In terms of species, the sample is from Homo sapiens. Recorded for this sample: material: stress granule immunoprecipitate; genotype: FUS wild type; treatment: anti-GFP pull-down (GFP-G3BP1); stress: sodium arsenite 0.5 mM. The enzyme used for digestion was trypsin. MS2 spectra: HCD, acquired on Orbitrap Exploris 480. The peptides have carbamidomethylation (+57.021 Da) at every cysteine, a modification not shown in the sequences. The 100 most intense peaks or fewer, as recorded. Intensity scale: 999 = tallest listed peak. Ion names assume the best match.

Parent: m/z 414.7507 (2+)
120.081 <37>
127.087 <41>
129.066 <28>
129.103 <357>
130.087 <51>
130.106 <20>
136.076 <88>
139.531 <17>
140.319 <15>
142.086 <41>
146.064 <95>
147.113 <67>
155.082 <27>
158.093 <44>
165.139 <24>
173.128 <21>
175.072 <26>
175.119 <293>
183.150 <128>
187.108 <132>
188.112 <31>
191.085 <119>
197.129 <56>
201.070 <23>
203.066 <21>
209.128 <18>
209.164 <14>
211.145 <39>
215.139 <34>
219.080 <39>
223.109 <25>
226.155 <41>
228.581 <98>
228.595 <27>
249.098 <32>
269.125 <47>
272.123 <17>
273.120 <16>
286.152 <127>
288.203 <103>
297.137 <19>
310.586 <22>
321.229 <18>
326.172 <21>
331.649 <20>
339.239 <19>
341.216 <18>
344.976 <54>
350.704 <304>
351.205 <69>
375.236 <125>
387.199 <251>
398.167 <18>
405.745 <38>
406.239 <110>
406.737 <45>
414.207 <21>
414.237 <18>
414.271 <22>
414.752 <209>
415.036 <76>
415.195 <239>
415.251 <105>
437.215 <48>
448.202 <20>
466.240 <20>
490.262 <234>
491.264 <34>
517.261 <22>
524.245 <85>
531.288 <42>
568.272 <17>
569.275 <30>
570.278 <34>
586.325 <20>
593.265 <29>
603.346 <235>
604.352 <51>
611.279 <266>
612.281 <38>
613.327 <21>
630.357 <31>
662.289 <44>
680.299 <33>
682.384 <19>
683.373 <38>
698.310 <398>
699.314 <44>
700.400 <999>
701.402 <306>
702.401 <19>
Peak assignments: 700.400 [y6], 701.402 [y6 M+1], 350.704 [y6²⁺], 175.119 [y1], 603.346 [y5], 490.262 [y4], 414.752 [precursor²⁺], 183.150 [internal PI-CO], 375.236 [y3], 406.239 [precursor-NH3²⁺], 415.251 [precursor²⁺ M+1], 288.203 [y2], 351.205 [y6²⁺ M+1], 604.352 [y5 M+1], 406.737 [precursor-NH3²⁺ M+1], 158.093 [y1-NH3], 226.155 [b2], 211.145 [internal PI], 405.745 [precursor-H2O²⁺], 683.373 [y6-NH3], 491.264 [y4 M+1], 175.072 [internal DS-CO], 326.172 [internal PID], 203.066 [internal DS], 586.325 [y5-NH3], 682.384 [y6-H2O], 702.401 [y6 M+2], 339.239 [b3], 321.229 [b3-H2O], 209.128 [b2-NH3]
Candidates:
1) KPIDSLR	0.99
Modified residues: none; Matched intensity: 50%; Cleavages seen: 6 of 6; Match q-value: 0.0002; Source protein: Serine/arginine repetitive matrix protein 2 (SRRM2, Q9UQ35); Species: Homo sapiens